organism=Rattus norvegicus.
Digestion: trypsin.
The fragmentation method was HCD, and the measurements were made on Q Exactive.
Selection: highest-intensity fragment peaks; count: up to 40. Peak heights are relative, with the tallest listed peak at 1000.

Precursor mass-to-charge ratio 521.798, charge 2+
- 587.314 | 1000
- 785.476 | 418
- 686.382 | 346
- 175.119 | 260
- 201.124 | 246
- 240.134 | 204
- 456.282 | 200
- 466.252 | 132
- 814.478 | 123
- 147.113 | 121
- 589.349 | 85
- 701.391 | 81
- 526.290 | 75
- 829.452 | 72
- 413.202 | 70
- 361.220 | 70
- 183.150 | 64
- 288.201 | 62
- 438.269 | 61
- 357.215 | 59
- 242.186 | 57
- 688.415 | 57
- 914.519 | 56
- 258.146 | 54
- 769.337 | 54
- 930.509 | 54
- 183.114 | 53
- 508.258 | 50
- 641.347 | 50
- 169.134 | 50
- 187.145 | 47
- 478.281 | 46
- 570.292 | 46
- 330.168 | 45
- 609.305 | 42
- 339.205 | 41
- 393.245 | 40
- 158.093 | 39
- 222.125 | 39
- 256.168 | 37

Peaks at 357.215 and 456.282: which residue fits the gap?
The peaks are 99.067 apart, matching valine (V) with residue mass 99.068.

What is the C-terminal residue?
It is arginine (R).

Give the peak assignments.
ion	m/z
y1-NH3	158.093
y1	175.119
a2	201.124
internal LK	242.186
b3-H2O	339.205
b3	357.215
y3	361.220
internal VPES	413.202
b4-H2O	438.269
b4	456.282
y5-NH3	570.292
y5	587.314
y6	686.382
y7	814.478

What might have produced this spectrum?
- DLKVPESVR (confidence 99%)

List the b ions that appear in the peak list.
b3 and b4.

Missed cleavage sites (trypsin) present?
1, C-terminal to K3.